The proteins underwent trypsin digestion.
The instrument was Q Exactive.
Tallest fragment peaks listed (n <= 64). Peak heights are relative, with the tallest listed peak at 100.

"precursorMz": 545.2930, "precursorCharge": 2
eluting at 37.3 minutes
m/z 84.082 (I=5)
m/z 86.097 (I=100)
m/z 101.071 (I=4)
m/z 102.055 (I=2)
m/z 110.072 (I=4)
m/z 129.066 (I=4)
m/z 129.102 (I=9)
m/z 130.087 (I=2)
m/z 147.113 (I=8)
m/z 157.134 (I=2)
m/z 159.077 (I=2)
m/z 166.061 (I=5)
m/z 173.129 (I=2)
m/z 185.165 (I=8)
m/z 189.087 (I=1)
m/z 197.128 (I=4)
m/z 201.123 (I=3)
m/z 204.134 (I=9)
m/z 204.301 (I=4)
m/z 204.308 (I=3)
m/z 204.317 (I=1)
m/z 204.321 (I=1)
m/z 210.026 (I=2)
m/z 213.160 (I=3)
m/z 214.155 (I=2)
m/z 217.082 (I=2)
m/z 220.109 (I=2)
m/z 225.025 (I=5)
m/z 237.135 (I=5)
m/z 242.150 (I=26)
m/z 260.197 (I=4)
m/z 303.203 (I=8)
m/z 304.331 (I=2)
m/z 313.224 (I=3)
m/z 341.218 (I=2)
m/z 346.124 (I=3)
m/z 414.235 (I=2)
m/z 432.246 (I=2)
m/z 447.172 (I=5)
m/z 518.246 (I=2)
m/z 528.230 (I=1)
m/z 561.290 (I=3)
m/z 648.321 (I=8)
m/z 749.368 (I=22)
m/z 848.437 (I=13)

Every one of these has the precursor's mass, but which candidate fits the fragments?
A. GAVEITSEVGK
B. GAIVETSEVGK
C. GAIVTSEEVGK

Final answer: C, GAIVTSEEVGK.

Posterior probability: 99%
Peak identities:
84.082	imm(K-NH3)
86.097	imm(L/I)
101.071	a2
102.055	imm(E)
129.066	b2
129.102	y1-H2O
130.087	y1-NH3
147.113	y1
173.129	VT-CO internal
185.165	IV-CO internal
189.087	TS internal
201.123	VT internal
204.134	y2
213.160	IV internal
214.155	a3
217.082	SE internal
242.150	b3
303.203	y3
313.224	a4
341.218	b4
346.124	SEE internal
414.235	y4-H2O
432.246	y4
447.172	TSEE internal
561.290	y5
648.321	y6
749.368	y7
848.437	y8